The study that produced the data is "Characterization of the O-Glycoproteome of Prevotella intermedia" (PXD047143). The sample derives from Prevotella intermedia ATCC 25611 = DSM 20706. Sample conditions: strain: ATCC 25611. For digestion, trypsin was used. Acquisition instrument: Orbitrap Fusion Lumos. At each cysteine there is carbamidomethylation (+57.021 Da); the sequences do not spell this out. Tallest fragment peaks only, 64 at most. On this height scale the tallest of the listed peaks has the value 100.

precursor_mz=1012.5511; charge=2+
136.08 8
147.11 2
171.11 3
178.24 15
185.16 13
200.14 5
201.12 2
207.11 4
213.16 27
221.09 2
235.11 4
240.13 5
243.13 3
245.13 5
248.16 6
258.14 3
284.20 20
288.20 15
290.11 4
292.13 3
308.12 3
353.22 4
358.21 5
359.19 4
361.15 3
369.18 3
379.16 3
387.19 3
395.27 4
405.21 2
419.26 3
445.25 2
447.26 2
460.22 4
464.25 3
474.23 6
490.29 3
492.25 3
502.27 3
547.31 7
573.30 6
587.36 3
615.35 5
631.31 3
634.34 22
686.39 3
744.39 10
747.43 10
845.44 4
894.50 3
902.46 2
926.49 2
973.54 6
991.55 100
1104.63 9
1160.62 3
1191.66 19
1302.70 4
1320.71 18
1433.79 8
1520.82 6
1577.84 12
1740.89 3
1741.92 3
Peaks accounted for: 136.08 Imm-Y, 147.11 y1, 171.11 int. VA, 185.16 a2, 201.12 int. SI, 207.11 int. AY-CO, 213.16 b2, 221.09 int. YG, 235.11 int. AY, 240.13 int. GSI-H2O, 243.13 int. IE, 245.13 int. PF, 248.16 y2, 258.14 int. GSI, 284.20 b3, 290.11 int. YGS-H2O, 292.13 int. AYG, 308.12 int. YGS, 358.21 int. IPF, 359.19 y3-H2O, 379.16 int. AYGS, 387.19 int. GSIE, 405.21 int. FISG, 419.26 a4, 445.25 int. SIPF, 447.26 b4, 490.29 y4, 502.27 int. PFISG, 547.31 y5, 573.30 b6-H2O, 615.35 int. PFISGL, 634.34 y6, 686.39 b7-H2O, 747.43 y7, 894.50 y8, 902.46 b9-H2O, 973.54 y9-H2O, 991.55 y9, 1104.63 y10, 1191.66 y11, 1302.70 y12-H2O, 1320.71 y12, 1433.79 y13, 1520.82 y14, 1577.84 y15
Rank 1: IVAYGSIESIPFISGLETK (very high)
Molecular formula: C94H150N20O29 | Intensity explained: 80% | Cleavages seen: 16 of 18 | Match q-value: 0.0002 | Peptide ends: one end was not made by the enzyme